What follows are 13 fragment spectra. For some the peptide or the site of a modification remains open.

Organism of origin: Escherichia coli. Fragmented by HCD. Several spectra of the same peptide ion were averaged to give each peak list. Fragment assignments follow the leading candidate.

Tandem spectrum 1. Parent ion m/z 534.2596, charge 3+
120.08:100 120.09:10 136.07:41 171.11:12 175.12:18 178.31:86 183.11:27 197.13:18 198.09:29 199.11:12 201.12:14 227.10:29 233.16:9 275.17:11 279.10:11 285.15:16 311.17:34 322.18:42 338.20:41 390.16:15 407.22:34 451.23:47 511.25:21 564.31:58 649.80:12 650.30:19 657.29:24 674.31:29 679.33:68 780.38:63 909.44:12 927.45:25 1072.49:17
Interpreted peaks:
- 175.12: y1
- 322.18: y2
- 451.23: y3
- 564.31: y4
- 679.33: y5
- 780.38: y6
- 927.45: y7
- 171.11: b2
- 285.15: b3
- 511.25: b5
- 674.31: b6
- 909.44: y7-H2O
- 1072.49: y8-H2O
- 649.80: y10-H2O++
- 657.29: b6-NH3
- 199.11: internal PE-CO
- 227.10: internal PE
- 390.16: internal PEY
- 120.08: immonium F
- 136.07: immonium Y
- 650.30: y10-H2O++ isotope
Putative peptide: IGNPEYFTDIEFR [99%]
PTMs: none | Elemental formula: C74H105N17O23 | Protein's organism: Escherichia coli

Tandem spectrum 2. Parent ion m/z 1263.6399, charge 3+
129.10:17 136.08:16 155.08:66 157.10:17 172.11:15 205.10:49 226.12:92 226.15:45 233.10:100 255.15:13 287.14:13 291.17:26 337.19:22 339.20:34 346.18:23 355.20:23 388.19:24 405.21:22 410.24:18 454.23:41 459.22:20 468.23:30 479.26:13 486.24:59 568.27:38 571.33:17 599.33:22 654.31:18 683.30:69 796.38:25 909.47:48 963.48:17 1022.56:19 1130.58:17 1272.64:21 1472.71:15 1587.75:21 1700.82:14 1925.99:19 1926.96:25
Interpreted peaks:
- 291.17: y3
- 405.21: y4
- 568.27: y5
- 683.30: y6
- 796.38: y7
- 909.47: y8
- 1022.56: y9
- 1272.64: y11
- 1472.71: y13
- 1587.75: y14
- 1700.82: y15
- 1925.99: y17
- 963.48: y17++
- 129.10: y1-H2O
- 388.19: y4-NH3
- 339.20: internal PQI
- 454.23: internal PQID
- 459.22: internal TM[Oxidation]IP
- 479.26: internal PGVPQ
- 654.31: internal PQIDAE
- 136.08: immonium Y
Putative peptide: ISAAHADDLNIKTM[Oxidation]IPGVPQIDAESYILIDYNSGK [90%]
PTMs: oxidation on M14 | Elemental formula: C167H266N42O56S | Protein's organism: Escherichia coli

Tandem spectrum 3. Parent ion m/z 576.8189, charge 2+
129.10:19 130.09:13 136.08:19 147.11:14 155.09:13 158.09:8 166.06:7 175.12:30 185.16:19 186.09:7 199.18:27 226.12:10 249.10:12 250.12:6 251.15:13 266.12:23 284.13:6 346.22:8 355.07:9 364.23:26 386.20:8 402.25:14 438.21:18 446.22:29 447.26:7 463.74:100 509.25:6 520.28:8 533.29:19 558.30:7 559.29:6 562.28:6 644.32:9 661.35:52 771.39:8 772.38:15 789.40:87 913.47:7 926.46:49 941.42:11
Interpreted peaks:
- 175.12: y1
- 402.25: y4
- 533.29: y5
- 661.35: y6
- 789.40: y7
- 926.46: y8
- 463.74: y8++
- 520.28: y9++
- 364.23: b3
- 158.09: y1-NH3
- 644.32: y6-NH3
- 772.38: y7-NH3
- 346.22: b3-H2O
- 199.18: a2
- 251.15: internal IH
- 266.12: internal HQ
Putative peptide: IIHQQMGGLR [99%]
PTMs: none | Elemental formula: C49H85N17O13S | Protein's organism: Escherichia coli

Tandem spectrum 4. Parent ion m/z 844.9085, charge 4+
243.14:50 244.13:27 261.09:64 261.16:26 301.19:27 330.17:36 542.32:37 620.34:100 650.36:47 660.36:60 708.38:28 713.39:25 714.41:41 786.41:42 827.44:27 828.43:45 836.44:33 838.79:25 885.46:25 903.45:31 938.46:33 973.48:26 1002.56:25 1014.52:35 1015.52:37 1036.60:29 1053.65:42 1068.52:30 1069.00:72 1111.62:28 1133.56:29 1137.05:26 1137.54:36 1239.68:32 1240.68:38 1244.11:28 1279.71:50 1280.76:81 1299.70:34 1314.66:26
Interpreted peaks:
- 708.38: y6
- 836.44: y7
- 973.48: y8
- 1015.52: y16++
- 1137.05: y18++
- 1244.11: y20++
- 330.17: b3
- 1137.54: y18++ isotope
Putative peptide: ITDLNDFATINEVYKQFFDEHQATYPTR [90%]
PTMs: none | Elemental formula: C153H222N38O49 | Protein's organism: Escherichia coli

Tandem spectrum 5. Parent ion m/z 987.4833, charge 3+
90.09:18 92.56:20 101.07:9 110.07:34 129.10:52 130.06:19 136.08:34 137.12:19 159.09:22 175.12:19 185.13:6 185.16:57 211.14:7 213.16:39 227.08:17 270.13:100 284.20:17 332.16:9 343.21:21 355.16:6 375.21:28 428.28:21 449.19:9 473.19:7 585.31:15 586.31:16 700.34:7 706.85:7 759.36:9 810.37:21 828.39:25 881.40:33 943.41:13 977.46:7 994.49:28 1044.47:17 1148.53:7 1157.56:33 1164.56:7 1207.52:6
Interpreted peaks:
- 175.12: y1
- 343.21: y3
- 585.31: y5
- 700.34: y6
- 828.39: y7
- 1044.47: y9
- 1207.52: y10
- 284.20: internal LVA
- 101.07: immonium Q
- 110.07: immonium H
- 136.08: immonium Y
Putative peptide: KAEKLVAMGGIGHTSC[Carbamidomethyl]LYTDQDNQPAR [90%]
PTMs: carbamidomethylation on C16 | Elemental formula: C124H202N38O42S2 | Protein's organism: Escherichia coli

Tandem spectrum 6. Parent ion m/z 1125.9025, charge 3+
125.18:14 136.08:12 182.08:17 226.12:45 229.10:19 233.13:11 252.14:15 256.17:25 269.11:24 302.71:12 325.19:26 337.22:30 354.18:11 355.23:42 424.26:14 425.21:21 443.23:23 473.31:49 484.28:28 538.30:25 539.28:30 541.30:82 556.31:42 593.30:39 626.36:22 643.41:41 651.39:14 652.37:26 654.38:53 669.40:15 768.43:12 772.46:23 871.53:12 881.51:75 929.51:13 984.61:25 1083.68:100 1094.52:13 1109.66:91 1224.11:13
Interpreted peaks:
- 182.08: y1
- 269.11: y2
- 593.30: y5
- 1094.52: y10
- 1224.11: y23++
- 256.17: b3
- 556.31: b6
- 669.40: b7
- 929.51: b9
- 538.30: b6-H2O
- 539.28: b6-NH3
- 651.39: b7-H2O
- 652.37: b7-NH3
- 252.14: internal PPG
- 325.19: internal PQV
- 136.08: immonium Y
Putative peptide: IAANSVIPYPPGIPMLLSGENFGDKNSPQVSY [90%]
PTMs: none | Elemental formula: C153H235N37O47S | Protein's organism: Escherichia coli

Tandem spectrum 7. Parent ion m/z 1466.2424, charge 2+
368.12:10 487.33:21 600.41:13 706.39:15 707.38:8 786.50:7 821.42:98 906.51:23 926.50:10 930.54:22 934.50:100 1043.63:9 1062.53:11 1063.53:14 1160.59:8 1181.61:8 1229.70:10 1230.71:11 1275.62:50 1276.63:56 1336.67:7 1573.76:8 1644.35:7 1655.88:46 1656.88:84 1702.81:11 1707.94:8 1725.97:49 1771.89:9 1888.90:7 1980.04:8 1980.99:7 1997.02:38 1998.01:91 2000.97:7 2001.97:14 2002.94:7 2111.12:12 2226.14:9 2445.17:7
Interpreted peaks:
- 487.33: y4
- 600.41: y5
- 786.50: y6
- 930.54: y8
- 1043.63: y9
- 1229.70: y10
- 1655.88: y14
- 1997.02: y17
- 1181.61: y20++
- 707.38: b6
- 1276.63: b11
- 1573.76: b14
- 1702.81: b15
- 1888.90: b16
- 2001.97: b17
- 2445.17: b21
- 1336.67: b23++
- 1980.04: y17-NH3
- 368.12: internal DHD
- 1230.71: y10 isotope
- 1656.88: y14 isotope
- 2002.94: b17 isotope
Putative peptide: IN[Deamidated]ILDHDIPEDPAEEWLGSWINLLK [99%]
PTMs: deamidation on N2 | Elemental formula: C135H203N31O42

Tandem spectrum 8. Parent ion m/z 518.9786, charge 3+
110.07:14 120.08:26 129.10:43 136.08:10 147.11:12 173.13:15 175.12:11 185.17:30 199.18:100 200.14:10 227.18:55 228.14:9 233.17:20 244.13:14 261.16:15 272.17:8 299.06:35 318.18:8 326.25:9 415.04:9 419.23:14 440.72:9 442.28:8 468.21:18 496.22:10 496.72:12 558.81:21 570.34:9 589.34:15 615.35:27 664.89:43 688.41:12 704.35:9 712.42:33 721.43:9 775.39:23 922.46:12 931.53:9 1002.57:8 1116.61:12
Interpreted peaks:
- 147.11: y1
- 261.16: y2
- 318.18: y3
- 419.23: y4
- 589.34: y6
- 688.41: y7
- 931.53: y9
- 1002.57: y10
- 1116.61: y11
- 558.81: y11++
- 615.35: y12++
- 664.89: y13++
- 721.43: y14++
- 227.18: b2
- 326.25: b3
- 129.10: y1-H2O
- 244.13: y2-NH3
- 712.42: y14-H2O++
- 199.18: a2
- 200.14: internal LN-CO
- 228.14: internal LN
Putative peptide: IIVLNADKVAVTGNK [99%]
PTMs: none | Elemental formula: C69H123N19O21 | Protein's organism: Escherichia coli

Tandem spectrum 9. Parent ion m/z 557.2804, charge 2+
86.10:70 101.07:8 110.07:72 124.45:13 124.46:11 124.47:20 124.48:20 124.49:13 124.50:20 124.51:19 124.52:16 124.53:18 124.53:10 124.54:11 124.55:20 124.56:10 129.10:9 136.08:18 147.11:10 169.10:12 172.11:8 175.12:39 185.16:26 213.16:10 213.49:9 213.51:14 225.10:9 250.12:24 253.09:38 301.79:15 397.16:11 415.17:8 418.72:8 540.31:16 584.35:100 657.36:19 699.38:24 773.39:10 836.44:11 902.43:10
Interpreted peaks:
- 147.11: y1
- 657.36: y6
- 129.10: y1-H2O
- 86.10: immonium L/I
- 101.07: immonium Q
Putative peptide: INNDPQIGDK [60%] / NYHDPAQLR [20%]

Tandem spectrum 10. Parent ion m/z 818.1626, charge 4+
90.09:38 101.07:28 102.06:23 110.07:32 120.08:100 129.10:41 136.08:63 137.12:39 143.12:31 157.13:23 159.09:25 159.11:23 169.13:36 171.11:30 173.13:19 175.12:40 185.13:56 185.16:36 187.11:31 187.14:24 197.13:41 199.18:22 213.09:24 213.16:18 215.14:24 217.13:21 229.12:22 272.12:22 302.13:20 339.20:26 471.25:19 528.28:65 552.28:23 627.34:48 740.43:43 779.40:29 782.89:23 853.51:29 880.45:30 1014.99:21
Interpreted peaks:
- 175.12: y1
- 880.45: y15++
- 1014.99: y18++
- 185.13: b2
- 157.13: a2
- 272.12: internal DGV
- 302.13: internal SDV
- 102.06: immonium E
- 110.07: immonium H
- 136.08: immonium Y
Putative peptide: IADGVTETEVLLPDGASEHDYSLRPSDVKR [60%]

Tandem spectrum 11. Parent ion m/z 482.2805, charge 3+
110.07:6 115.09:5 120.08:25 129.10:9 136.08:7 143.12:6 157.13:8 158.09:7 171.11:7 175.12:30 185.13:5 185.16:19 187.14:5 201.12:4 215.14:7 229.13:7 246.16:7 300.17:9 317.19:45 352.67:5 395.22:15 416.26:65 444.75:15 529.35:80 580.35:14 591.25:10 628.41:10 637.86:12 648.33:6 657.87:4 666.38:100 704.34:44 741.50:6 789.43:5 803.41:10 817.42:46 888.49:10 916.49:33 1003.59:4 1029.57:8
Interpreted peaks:
- 175.12: y1
- 246.16: y2
- 317.19: y3
- 416.26: y4
- 529.35: y5
- 628.41: y6
- 741.50: y7
- 1003.59: y9
- 580.35: y10++
- 637.86: y11++
- 666.38: y12++
- 171.11: b2
- 704.34: b6
- 352.67: b6++
- 817.42: b7
- 916.49: b8
- 1029.57: b9
- 158.09: y1-NH3
- 229.13: y2-NH3
- 300.17: y3-NH3
- 657.87: y12-NH3++
- 143.12: a2
- 789.43: a7
- 888.49: a8
- 120.08: immonium F
Putative peptide: IGN[Deamidated]RFDLVLVAAR [99%]
PTMs: deamidation on N3 | Elemental formula: C65H109N19O18 | Protein's organism: Escherichia coli

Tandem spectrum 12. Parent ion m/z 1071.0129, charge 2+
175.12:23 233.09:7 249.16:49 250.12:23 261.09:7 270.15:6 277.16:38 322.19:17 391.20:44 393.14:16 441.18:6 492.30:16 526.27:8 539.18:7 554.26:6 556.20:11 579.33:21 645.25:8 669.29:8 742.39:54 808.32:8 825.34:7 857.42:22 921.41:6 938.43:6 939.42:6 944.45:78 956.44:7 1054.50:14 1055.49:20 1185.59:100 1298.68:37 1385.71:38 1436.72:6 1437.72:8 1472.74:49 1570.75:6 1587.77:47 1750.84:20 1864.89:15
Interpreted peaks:
- 175.12: y1
- 322.19: y2
- 492.30: y4
- 579.33: y5
- 742.39: y6
- 857.42: y7
- 944.45: y8
- 1185.59: y10
- 1298.68: y11
- 1385.71: y12
- 1472.74: y13
- 1587.77: y14
- 1750.84: y15
- 1864.89: y16
- 277.16: b2
- 391.20: b3
- 554.26: b4
- 669.29: b5
- 956.44: b8
- 1054.50: y9-H2O
- 1055.49: y9-NH3
- 1570.75: y14-NH3
- 825.34: b7-H2O
- 938.43: b8-H2O
- 939.42: b8-NH3
- 249.16: a2
- 526.27: a4
- 393.14: internal NYD
- 441.18: internal YNY
- 556.20: internal YNYD
Putative peptide: IYNYDSSLLQSDYSGLFR [99%]
PTMs: none | Elemental formula: C97H141N23O32 | Protein's organism: Escherichia coli

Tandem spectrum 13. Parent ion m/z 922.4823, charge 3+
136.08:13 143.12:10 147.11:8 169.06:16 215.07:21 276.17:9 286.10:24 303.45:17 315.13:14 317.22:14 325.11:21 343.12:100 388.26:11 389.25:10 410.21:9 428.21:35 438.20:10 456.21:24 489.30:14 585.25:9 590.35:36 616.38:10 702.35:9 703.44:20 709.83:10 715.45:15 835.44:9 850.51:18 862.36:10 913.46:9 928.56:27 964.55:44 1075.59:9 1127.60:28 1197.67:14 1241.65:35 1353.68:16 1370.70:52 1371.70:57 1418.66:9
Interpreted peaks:
- 276.17: y2
- 389.25: y3
- 616.38: y5
- 715.45: y6
- 928.56: y9
- 1075.59: y10
- 1197.67: b11
- 136.08: immonium Y
Putative peptide: IEVIRGPMSTLYGSDAM[Oxidation]GGVVNIITR [90%]
PTMs: oxidation on M17 | Elemental formula: C119H201N33O38S2